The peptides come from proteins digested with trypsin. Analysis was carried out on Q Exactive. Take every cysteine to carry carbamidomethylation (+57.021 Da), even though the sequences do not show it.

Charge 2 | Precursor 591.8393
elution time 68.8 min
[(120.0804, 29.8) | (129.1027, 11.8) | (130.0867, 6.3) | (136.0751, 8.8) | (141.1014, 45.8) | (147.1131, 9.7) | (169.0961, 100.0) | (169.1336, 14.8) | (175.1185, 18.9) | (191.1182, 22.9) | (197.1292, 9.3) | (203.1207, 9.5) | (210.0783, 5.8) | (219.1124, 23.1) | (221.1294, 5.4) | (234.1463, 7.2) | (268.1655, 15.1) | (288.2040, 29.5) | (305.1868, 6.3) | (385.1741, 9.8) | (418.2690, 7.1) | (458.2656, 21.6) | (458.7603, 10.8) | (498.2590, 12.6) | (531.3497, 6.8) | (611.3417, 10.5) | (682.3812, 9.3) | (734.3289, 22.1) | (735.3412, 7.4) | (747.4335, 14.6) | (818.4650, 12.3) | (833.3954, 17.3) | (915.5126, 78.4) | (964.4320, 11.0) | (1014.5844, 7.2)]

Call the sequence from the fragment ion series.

Precursor at m/z 591.8393 and 2+, hence neutral mass 1181.664 Da.

y series, read from the C-terminus, starting from water plus a proton (19.018):
y1 147.1131: +128.0953 = K
y2 234.1463: +87.0332 = S
y3 305.1868: +71.0405 = A
y4 418.2690: +113.0822 = L/I
y5 531.3497: +113.0807 = L/I
y7 747.4335: +216.0838 = tentatively D + T, or E + S, order unknown
y8 818.4650: +71.0315 = A
y9 915.5126: +97.0476 = P
y10 1014.5844: +99.0718 = V
The whole peptide (MH+) lies 168.09 above the last y ion, matching tentatively A + P, order unknown

The b ions, taken from the N-terminus, build up from a proton (1.007):
b2 169.0961: +168.0888 = tentatively A + P, order unknown
b3 268.1655: +99.0694 = V

So far the sequence reads <168.0888>VPA<216.0838>LLASK, with masses in place of the unread parts. Each L may be isoleucine.

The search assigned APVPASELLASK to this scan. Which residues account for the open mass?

168.0888: AP, 168.090 by calculation
216.0838: SE, 216.075 by calculation
The peptide's calculated mass is 1181.666 Da.

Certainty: high
Fragment ions: b2 at 169.0961, y9 at 915.5126, a2 at 141.1014, y9^2 at 458.2656, b3 at 268.1655, internal-PV-28 at 169.1336, y7 at 747.4335, internal-PASEL at 498.2590, y8 at 818.4650, y1-18 at 129.1027, internal-PASELL at 611.3417, internal-PASE at 385.1741, y1 at 147.1131, internal-PV at 197.1292, y10 at 1014.5844, y2 at 234.1463, y4 at 418.2690, y5 at 531.3497, y1-17 at 130.0867, y3 at 305.1868